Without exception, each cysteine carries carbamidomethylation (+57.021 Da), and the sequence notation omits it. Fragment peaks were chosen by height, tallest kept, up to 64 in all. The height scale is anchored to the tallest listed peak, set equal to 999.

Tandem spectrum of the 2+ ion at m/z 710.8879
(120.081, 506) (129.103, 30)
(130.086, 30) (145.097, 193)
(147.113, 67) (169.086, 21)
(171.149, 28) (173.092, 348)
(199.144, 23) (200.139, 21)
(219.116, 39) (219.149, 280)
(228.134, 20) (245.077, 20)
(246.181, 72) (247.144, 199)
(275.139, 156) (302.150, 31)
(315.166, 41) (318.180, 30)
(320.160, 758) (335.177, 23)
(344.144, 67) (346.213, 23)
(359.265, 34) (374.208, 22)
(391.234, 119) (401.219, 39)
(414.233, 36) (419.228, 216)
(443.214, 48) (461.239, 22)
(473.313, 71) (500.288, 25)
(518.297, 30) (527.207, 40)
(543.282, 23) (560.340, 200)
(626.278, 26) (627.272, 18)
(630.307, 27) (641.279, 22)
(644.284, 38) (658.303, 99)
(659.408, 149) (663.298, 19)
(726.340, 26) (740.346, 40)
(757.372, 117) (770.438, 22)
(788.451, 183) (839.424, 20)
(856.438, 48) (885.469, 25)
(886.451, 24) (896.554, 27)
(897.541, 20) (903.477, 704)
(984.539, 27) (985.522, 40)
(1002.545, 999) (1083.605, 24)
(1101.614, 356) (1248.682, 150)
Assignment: TAFVVDEVSNIVK - secure, 99%
PTMs: none; Chemical formula: C64H105N15O21; Intensity explained: 88%; Bond coverage: 11 of 12; Protein match: Dynein light chain Tctex-type 1 (DYNLT1, P63172); Position in protein: 10-22; Organism: Homo sapiens
Marked peaks: {"y9+": 1002.55, "b3+": 320.16, "y8+": 903.48, "immonium F": 120.08, "y10+": 1101.61, "b2+": 173.09, "FV-CO internal": 219.15, "b4+": 419.23, "y5+": 560.34, "FV internal": 247.14, "a2+": 145.10, "y7+": 788.45, "y11+": 1248.68, "y6+": 659.41, "a4+": 391.23, "y2+": 246.18, "y4+": 473.31, "y1+": 147.11, "VDE internal": 344.14, "VVDE internal": 443.21, "SNI internal": 315.17, "y9-NH3+": 985.52, "b4-H2O+": 401.22, "VSNI internal": 414.23, "y3+": 359.27, "b3-H2O+": 302.15, "y1-NH3+": 130.09, "b5+": 518.30, "y1-H2O+": 129.10, "AFV internal": 318.18, "VV-CO internal": 171.15, "y9-H2O+": 984.54, "b5-H2O+": 500.29, "y8-H2O+": 885.47, "y8-NH3+": 886.45, "y10-H2O+": 1083.61, "VV internal": 199.14, "FVV internal": 346.21, "y7-H2O+": 770.44, "FVVD internal": 461.24, "NI-CO internal": 200.14, "DE internal": 245.08, "NI internal": 228.13}

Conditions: The analysed material came from Homo sapiens. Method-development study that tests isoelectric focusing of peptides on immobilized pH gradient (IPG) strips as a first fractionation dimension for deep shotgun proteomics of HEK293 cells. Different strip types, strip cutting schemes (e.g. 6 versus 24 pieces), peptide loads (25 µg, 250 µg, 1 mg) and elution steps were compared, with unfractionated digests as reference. Sample conditions: run type: fraction series; strain: HEK293; material: cells; fraction: 08. Fragmentation by HCD.